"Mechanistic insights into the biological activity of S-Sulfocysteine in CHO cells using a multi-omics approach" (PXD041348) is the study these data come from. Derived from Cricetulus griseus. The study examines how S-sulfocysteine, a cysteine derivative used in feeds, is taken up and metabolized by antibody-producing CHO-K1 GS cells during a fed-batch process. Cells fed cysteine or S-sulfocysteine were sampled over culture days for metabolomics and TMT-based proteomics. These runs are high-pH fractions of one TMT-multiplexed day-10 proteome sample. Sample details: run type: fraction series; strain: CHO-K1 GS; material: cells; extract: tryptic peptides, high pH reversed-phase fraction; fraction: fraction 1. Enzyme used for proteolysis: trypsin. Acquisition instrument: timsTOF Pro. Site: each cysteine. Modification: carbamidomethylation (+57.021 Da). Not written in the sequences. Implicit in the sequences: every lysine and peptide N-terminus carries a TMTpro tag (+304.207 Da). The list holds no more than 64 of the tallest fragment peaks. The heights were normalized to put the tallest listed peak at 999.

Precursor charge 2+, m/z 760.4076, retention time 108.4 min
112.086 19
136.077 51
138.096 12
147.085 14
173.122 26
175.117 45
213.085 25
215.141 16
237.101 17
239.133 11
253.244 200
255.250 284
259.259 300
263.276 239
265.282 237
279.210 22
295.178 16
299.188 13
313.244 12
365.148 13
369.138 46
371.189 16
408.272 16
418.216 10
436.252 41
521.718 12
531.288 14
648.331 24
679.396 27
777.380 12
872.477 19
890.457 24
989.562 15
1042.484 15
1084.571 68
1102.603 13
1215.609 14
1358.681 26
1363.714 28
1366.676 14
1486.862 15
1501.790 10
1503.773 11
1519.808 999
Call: MPDELVLENR (0.90)
Molecular formula: C59[13C]7H111N15[15N]2O21S; Calculated mass: 1518.8037 Da; Mass error: -2.0 ppm; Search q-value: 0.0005; Neutral mass: 1518.801 Da
What each peak is: imm(R-NH3) (112.086), y1 (175.117), b1 (436.252), y4 (531.288), b3 (648.331), b4 (777.380), y7 (872.477), b5 (890.457), y9 (1084.571), b7 (1102.603), parent (1519.808)